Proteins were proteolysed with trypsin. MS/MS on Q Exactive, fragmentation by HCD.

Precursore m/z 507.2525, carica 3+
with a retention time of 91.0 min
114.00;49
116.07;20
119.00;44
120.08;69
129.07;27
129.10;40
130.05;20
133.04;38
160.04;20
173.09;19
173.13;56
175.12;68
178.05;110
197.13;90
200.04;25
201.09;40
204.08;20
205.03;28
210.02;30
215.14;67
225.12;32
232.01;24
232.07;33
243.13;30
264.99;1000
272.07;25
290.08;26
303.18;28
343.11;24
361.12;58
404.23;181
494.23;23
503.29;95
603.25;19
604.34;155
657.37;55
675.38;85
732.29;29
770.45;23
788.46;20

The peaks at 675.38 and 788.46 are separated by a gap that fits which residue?
Peak-to-peak difference 113.08; matches leucine or isoleucine (L/I), residue mass 113.08.

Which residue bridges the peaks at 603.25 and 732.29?
The residue mass of glutamate (E) is 129.04, which matches the gap of 129.04.

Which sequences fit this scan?
#1 ELEC[Carbamidomethyl]AELATVTQR (99%)

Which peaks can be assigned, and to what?
133.04: immonium C(cam)
175.12: y_1
215.14: a_2
225.12: b_2-H2O
243.13: b_2
303.18: y_2
343.11: EC[Carbamidomethyl]A-H2O internal
361.12: EC[Carbamidomethyl]A internal
404.23: y_3
503.29: y_4
603.25: b_5
604.34: y_5
657.37: y_6-H2O
675.38: y_6
732.29: b_6
770.45: y_7-H2O
788.46: y_7

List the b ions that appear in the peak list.
b2, b5 and b6.

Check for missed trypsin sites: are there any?
No missed cleavages.

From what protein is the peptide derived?
Uncharacterized protein (LtaPh_2706400, A0A640KK59, Leishmania tarentolae), residues 586 to 598.